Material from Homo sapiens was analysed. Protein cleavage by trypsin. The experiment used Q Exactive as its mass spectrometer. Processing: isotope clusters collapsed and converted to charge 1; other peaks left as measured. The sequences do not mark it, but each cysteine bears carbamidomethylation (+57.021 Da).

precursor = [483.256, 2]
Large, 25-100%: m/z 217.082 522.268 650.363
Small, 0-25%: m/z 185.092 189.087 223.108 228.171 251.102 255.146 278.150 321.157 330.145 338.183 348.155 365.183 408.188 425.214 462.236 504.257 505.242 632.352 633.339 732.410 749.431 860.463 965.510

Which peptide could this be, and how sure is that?
SEVKPSYR (very strong)

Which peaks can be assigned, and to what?
185.092: PS internal
189.087: a2
217.082: b2
223.108: SY-28 internal
228.171: VK internal
251.102: SY internal
321.157: y2-17
330.145: PSY-18 internal
338.183: y2
348.155: PSY internal
408.188: y3-17
425.214: y3
504.257: y4-18
505.242: y4-17
522.268: y4
632.352: y5-18
633.339: y5-17
650.363: y5
732.410: y6-17
749.431: y6
860.463: y7-18
965.510: parent

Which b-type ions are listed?
b2.

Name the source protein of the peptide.
Transcriptional regulator protein Pur-beta (PURB, Q96QR8), residues 248 to 255.

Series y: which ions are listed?
y2, y3, y4, y5 and y6.

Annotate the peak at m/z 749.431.
That's y6 at m/z 749.431, in other words the last 6 residues (VKPSYR), charge 1+.